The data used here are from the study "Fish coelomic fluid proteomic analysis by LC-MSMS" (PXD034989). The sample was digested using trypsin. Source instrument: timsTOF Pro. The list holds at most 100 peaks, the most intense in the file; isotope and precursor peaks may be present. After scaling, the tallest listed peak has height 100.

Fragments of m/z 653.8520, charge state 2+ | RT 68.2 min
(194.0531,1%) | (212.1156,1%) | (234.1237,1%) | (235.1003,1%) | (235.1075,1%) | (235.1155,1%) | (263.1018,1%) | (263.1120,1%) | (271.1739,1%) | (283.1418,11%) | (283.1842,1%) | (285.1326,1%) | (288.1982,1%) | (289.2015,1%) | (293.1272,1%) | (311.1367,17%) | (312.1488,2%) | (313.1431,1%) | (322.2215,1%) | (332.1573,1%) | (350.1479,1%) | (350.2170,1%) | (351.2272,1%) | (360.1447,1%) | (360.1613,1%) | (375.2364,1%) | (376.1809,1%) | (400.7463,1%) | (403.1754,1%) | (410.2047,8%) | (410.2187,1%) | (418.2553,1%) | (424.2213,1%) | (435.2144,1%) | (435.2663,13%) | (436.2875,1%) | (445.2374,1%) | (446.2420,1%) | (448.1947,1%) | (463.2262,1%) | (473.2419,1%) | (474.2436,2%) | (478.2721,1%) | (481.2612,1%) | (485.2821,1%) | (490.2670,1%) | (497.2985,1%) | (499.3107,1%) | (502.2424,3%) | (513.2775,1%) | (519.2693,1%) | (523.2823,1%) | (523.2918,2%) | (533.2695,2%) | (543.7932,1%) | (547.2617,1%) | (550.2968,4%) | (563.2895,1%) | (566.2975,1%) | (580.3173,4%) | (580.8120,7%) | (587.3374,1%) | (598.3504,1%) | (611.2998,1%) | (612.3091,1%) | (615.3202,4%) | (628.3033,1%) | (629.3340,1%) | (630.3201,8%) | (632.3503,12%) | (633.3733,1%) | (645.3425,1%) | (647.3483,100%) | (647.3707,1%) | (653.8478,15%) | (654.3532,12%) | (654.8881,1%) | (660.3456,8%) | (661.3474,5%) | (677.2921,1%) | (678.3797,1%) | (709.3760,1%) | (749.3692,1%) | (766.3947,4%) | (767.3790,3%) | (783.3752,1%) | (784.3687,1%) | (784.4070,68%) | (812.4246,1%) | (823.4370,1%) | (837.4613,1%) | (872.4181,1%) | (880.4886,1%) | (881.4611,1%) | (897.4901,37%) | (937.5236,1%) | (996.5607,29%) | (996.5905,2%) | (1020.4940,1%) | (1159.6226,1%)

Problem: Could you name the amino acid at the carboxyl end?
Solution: Arginine [R].

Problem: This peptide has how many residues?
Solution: 10 residues long.

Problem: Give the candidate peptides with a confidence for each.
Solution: FYVLHPDFLR
Confidence: very high, 99%
Lower-ranked matches: none

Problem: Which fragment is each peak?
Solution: {"647.3483": "y5", "784.4070": "y6", "897.4901": "y7", "996.5607": "y8", "311.1367": "b2", "653.8478": "p²⁺", "435.2663": "y3", "654.3532": "p²⁺ isotope", "632.3503": "a5", "283.1418": "a2", "410.2047": "b3", "660.3456": "b5", "630.3201": "y5-NH3", "661.3474": "b5 isotope", "766.3947": "y6-H2O", "550.2968": "y4", "580.3173": "y9²⁺", "767.3790": "y6-NH3", "533.2695": "y4-NH3", "523.2918": "b4", "235.1075": "int(DF-CO)", "1159.6226": "y9", "872.4181": "b7", "350.2170": "int(VLH)", "463.2262": "int(LHPD)", "263.1018": "int(DF)", "293.1272": "b2-H2O", "490.2670": "y8-NH3²⁺", "271.1739": "y2-NH3", "645.3425": "p-NH3²⁺", "513.2775": "int(YVLH)", "629.3340": "y5-H2O", "288.1982": "y2"}

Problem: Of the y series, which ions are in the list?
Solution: y2, y3, y4, y5, y6, y7, y8 and y9.

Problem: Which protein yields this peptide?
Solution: alpha-N-acetylgalactosaminide alpha-2,6-sialyltransferase (st6galnac1.1, A0A6P6L1C0, Carassius auratus), residues 473 to 482; the same sequence is also encoded elsewhere (other genes: 20).